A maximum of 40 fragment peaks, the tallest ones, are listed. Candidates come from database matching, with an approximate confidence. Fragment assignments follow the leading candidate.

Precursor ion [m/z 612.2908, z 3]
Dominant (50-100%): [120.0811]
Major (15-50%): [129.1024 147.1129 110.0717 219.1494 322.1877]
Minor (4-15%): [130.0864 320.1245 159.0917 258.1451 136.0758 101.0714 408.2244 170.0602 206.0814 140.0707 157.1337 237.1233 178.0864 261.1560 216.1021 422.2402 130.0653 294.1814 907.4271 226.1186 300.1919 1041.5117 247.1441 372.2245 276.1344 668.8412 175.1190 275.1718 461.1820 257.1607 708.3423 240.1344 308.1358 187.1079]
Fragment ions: 147.1129 y1, 275.1718 y2, 422.2402 y3, 261.1560 y4^2, 668.8412 y11^2, 247.1441 b2, 129.1024 y1-H2O, 130.0864 y1-NH3, 257.1607 y2-H2O, 258.1451 y2-NH3, 219.1494 a2, 276.1344 int. FQ, 101.0714 imm. Q, 110.0717 imm. H, 120.0811 imm. F
Candidate: VFTC(+47.98)HVEHQQGVFQK - weak
Precursor neutral mass: 1833.851 Da

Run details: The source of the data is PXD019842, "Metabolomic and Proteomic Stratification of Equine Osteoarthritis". The specimen is from Equus caballus. Sample conditions: material: synovial fluid; extract: ProteoMiner depleted. Digestion was done with trypsin. Acquired on Q Exactive.